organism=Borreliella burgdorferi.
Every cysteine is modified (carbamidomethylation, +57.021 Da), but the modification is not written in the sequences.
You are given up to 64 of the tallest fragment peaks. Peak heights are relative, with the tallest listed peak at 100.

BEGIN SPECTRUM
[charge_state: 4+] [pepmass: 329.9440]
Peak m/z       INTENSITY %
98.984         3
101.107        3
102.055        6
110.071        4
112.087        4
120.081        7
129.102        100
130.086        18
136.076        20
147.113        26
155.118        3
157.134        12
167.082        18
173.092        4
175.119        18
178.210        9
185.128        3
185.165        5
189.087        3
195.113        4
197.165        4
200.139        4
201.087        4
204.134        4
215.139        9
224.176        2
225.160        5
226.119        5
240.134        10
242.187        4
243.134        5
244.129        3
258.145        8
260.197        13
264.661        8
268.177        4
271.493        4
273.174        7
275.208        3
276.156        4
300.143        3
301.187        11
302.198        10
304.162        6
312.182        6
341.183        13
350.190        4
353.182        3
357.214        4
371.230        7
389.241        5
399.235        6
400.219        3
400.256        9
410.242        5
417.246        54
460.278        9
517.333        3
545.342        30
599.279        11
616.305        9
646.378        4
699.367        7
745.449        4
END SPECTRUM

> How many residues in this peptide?
Number of residues: 13.

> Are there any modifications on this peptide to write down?
Yes, it bears acetylation on the N-terminus.

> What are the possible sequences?
(+42.01)-IITMASIKGGVGK (good, 90%)

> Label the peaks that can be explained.
ion	m/z
y1 +K	147.11
y2 +G	204.13
y5 +GGV	417.25
y6 +K	545.34
y6++	273.17
y8 +SI	745.45
y1-H2O	129.10
y1-NH3	130.09
y5-NH3	400.22
y6-NH3++	264.66
int. ASIK	400.26
imm. K	101.11

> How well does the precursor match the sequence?
Compared with the calculated m/z (329.9456), the error amounts to -4.9 ppm.